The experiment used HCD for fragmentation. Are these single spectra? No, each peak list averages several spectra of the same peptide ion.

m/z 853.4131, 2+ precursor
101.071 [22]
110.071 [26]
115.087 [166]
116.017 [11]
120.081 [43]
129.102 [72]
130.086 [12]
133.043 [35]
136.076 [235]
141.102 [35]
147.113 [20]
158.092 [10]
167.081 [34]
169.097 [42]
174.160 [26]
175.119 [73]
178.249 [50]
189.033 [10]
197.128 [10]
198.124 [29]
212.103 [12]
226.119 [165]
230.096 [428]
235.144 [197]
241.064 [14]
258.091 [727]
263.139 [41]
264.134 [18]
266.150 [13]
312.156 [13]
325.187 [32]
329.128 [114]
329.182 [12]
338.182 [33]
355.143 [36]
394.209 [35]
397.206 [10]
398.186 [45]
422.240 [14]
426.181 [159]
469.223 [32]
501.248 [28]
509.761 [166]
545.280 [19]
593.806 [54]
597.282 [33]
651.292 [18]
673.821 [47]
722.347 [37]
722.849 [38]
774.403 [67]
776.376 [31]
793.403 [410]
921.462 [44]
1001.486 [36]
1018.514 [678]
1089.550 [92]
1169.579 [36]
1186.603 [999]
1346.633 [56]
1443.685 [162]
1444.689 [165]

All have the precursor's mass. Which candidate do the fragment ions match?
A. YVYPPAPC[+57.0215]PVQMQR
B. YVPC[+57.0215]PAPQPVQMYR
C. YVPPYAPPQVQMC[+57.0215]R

Choice B, YVPC[+57.0215]PAPQPVQMYR.

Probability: 0.99
Peaks accounted for: 101.071 (imm. Q), 133.043 (imm. C(cam)), 136.076 (imm. Y), 141.102 (int(PA-CO)), 158.092 (y1-NH3+), 169.097 (int(PA)), 175.119 (y1+), 197.128 (int(VP)), 198.124 (int(PQ-CO)), 226.119 (int(PQ)), 230.096 (int(PC[+57.0215]-CO)), 235.144 (a2+), 258.091 (int(PC[+57.0215])), 263.139 (b2+), 266.150 (int(PAP)), 325.187 (int(QPV)), 329.128 (int(C[+57.0215]PA)), 338.182 (y2+), 355.143 (int(PC[+57.0215]P)), 394.209 (int(PAPQ)), 422.240 (int(PQPV)), 426.181 (int(PC[+57.0215]PA)), 469.223 (y3+), 501.248 (y8-NH3++), 509.761 (y8++), 545.280 (y9++), 593.806 (y10++), 597.282 (y4+), 651.292 (int(PC[+57.0215]PAPQ)), 673.821 (y11++), 722.347 (y12++), 722.849 (y12++ isotope), 776.376 (y6-NH3+), 793.403 (y6+), 921.462 (y7+), 1001.486 (y8-NH3+), 1018.514 (y8+), 1089.550 (y9+), 1169.579 (y10-NH3+), 1186.603 (y10+), 1346.633 (y11+), 1443.685 (y12+), 1444.689 (y12+ isotope)